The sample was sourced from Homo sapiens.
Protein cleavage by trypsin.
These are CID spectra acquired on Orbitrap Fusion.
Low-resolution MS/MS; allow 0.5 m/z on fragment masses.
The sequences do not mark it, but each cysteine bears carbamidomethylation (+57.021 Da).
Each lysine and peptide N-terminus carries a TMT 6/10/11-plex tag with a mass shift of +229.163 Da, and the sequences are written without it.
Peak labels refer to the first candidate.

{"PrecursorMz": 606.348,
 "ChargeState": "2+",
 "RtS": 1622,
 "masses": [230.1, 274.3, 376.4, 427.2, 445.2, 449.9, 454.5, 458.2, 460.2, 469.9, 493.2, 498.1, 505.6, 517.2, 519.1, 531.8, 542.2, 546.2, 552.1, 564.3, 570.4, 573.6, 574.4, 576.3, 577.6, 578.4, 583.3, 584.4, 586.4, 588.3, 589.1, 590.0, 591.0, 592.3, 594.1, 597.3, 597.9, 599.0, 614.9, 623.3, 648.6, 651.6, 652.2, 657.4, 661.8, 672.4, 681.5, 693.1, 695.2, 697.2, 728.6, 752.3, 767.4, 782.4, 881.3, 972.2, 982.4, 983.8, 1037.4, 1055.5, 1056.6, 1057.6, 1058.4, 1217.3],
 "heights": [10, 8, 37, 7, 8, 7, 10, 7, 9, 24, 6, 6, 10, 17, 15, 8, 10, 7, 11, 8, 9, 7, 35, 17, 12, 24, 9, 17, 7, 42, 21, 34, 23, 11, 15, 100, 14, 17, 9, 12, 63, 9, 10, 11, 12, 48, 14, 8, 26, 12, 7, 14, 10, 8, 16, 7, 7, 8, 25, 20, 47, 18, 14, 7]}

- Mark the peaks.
  y2 274.3, b2-H2O 427.2, b2 445.2, y3 460.2, y4 517.2, b3-H2O 564.3, parent-H2O(2+) 597.3, b4 695.2, b5 752.3, y6 767.4, y7 881.3, b7 1037.4

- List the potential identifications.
  TNHIGWVR
Match confidence: 95%

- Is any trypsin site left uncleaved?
  It has none.

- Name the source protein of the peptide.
  Formin-like protein 3 (FMNL3, Q8IVF7), residues 119 to 126 (shared; other genes: 1).

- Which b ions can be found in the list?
  b2, b4, b5 and b7.

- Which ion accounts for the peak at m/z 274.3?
  At m/z 274.3 the ion is y2, which denotes the last 2 residues (VR), charge 1+.